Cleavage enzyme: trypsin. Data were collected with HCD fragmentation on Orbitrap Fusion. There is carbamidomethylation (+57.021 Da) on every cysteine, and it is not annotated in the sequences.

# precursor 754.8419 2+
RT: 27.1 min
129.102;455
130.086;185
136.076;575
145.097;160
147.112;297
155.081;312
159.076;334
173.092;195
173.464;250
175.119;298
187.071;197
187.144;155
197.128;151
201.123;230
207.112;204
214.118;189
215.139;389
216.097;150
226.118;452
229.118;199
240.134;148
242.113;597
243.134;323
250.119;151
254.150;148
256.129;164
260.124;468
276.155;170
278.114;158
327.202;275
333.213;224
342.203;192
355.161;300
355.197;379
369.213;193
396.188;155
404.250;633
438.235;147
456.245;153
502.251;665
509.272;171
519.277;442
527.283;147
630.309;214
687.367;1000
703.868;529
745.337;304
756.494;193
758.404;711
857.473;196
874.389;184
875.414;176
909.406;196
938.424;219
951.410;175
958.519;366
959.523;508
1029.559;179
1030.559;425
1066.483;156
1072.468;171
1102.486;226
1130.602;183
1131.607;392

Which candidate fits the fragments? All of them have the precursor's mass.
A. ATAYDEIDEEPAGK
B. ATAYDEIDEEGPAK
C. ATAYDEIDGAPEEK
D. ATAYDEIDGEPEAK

ATAYDEIDGAPEEK, listed as C. Matched b and y fragment ions: 5 for A, 5 for B, 7 for C and 5 for D.

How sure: very high
Peak identities: [(129.102, "y(1)-H2O"), (130.086, "y(1)-NH3"), (136.076, "immonium Y"), (145.097, "a(2)"), (147.112, "y(1)"), (155.081, "b(2)-H2O"), (173.092, "b(2)"), (226.118, "b(3)-H2O"), (276.155, "y(2)"), (355.161, "internal GAPE"), (502.251, "y(4)"), (630.309, "y(6)"), (745.337, "y(7)"), (1102.486, "y(10)")]